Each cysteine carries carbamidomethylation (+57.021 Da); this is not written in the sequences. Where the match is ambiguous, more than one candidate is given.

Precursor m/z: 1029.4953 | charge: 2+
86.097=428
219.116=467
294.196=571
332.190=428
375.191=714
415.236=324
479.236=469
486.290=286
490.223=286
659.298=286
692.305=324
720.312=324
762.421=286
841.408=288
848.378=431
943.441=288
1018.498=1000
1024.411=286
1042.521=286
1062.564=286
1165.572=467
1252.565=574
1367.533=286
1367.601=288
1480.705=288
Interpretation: AFIM[+15.9949]VLDSFGIGATEDAER (very strong)
Mods: oxidation on M4 | Molecular formula: C90H140N22O31S | Precursor mass error: -0.7 ppm | Share of listed intensity explained: 57% | Cleavages seen: 10 of 18 | Organism: Escherichia coli | Observed mass: 2056.976 Da
Explained peaks:
mz,ion
490.22,y4
720.31,y6
848.38,y8
1018.50,y10
1165.57,y11
1252.57,y12
1367.60,y13
1480.71,y14
219.12,b2
479.24,b4
943.44,y9-H2O
415.24,b4-CH4SO
86.10,imm(L/I)

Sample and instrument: The sample analysed here came from Escherichia coli. Experimental condition: extract: phosphopeptide enrichment. The digest was prepared with trypsin. Instrument = TripleTOF 5600.